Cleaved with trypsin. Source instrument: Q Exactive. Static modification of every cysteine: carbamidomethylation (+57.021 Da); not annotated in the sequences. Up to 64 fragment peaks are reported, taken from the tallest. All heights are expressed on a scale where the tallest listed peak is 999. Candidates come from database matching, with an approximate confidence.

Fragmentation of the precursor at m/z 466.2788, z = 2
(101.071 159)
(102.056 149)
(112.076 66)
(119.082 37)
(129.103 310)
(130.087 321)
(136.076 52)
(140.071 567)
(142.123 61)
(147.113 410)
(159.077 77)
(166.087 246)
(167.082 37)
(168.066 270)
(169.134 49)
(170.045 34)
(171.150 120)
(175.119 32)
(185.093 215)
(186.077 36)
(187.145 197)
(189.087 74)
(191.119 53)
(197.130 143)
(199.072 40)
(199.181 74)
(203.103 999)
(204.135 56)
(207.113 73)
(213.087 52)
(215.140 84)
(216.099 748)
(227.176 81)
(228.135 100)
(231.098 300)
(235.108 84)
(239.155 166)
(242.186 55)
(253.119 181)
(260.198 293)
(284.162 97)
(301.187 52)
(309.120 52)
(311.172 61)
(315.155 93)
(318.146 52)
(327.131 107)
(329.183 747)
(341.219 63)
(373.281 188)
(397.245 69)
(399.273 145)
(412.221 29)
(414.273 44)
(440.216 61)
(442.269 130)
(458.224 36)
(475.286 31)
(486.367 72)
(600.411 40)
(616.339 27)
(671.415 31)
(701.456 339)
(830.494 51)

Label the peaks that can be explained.
imm. E = 102.056, y1-H2O = 129.103, y1-NH3 = 130.087, y1 = 147.113, a2 = 203.103, b2-H2O = 213.087, b2 = 231.098, y2-H2O = 242.186, y2 = 260.198, internal TNL-H2O = 311.172, internal TNL = 329.183, internal NLL = 341.219, y3 = 373.281, internal TNLL = 442.269, internal ETNL = 458.224, y4 = 486.367, y5 = 600.411, y6 = 701.456, y7 = 830.494

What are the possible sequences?
TETNLLLK (confidence 0.99)

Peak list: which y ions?
y1, y2, y3, y4, y5, y6 and y7.

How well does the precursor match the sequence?
Error +4.8 ppm vs. calculated m/z 466.2766.